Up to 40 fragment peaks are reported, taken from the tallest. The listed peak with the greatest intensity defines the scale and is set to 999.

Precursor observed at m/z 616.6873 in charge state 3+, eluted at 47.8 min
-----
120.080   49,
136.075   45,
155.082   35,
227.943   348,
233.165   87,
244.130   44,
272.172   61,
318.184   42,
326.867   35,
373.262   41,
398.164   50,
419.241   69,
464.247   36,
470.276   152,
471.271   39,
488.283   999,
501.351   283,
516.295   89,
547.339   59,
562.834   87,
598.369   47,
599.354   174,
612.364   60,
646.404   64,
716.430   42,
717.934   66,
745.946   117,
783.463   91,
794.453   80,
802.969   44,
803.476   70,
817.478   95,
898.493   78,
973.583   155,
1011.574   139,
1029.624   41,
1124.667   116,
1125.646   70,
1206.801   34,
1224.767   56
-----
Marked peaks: 120.08 (imm. F) | 244.13 (b3) | 272.17 (y2) | 398.16 (b5-NH3) | 419.24 (y3) | 547.34 (y4) | 562.83 (y9++) | 612.36 (y10++) | 646.40 (y5) | 745.95 (y13++) | 783.46 (y6) | 794.45 (y14-NH3++) | 802.97 (y14++) | 803.48 (y14++ iso1) | 898.49 (y7) | 1011.57 (y8) | 1124.67 (y9)
Candidates, best first:
1. SGVNGPLVILDHVKFPR | confident, 99%
Chemical formula: C85H138N24O22 | Intensity explained: 30% | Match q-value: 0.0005 | Cleavage: one end was not made by the enzyme

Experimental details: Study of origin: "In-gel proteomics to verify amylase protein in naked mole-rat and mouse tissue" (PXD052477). Species in the dataset: Mus musculus and Heterocephalus glaber. Conditions of this sample: extract: in-gel tryptic digest. Digestion was done with trypsin. MS instrument: Orbitrap Exploris 480 | fragmentation: HCD.